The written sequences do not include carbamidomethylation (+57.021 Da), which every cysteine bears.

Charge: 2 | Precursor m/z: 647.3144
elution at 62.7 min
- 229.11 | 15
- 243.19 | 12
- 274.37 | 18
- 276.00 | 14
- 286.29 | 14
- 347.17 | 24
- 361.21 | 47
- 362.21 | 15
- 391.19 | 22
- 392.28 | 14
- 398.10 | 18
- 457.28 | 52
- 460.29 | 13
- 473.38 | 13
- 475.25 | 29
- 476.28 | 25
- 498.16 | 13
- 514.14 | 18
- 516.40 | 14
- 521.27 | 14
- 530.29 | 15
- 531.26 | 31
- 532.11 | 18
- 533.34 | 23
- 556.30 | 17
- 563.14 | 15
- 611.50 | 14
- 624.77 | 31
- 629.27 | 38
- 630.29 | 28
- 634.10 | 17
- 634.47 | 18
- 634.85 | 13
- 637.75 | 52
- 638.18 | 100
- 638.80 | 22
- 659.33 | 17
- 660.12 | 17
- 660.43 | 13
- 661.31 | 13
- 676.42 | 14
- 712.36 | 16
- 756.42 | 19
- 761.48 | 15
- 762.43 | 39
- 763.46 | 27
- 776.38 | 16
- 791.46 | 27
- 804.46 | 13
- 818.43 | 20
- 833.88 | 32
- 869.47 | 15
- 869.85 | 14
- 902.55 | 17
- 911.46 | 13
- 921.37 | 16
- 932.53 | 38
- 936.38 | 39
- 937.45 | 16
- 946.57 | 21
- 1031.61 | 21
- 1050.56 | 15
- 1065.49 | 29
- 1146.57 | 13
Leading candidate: FNVQQISEGDR at M+1 [0.85]; or SSVSDSATDAVVR [0.10]
The evidence is split between these peptides.
Share of listed intensity explained: 26%; Bond coverage: 6 of 10; Observed mass: 1292.614 Da (M+1 peak); Stretches of unproven order: F1-N2, I6-S7, G9-R11
Peaks accounted for for the leading candidate:
347.17: y3
476.28: y4
676.42: y6
804.46: y7
932.53: y8
1031.61: y9
516.40: y9(2+)
361.21: b3
946.57: b8
659.33: y6-NH3
712.36: b6-H2O
638.18: p-H2O(2+)
362.21: b3 13C

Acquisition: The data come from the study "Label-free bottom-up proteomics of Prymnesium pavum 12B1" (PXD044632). This one is from Prymnesium parvum. Proteolytic enzyme: trypsin. Fragment spectra were generated by CID and measured on Orbitrap Fusion. MS2 resolution: low (0.5 m/z tolerance).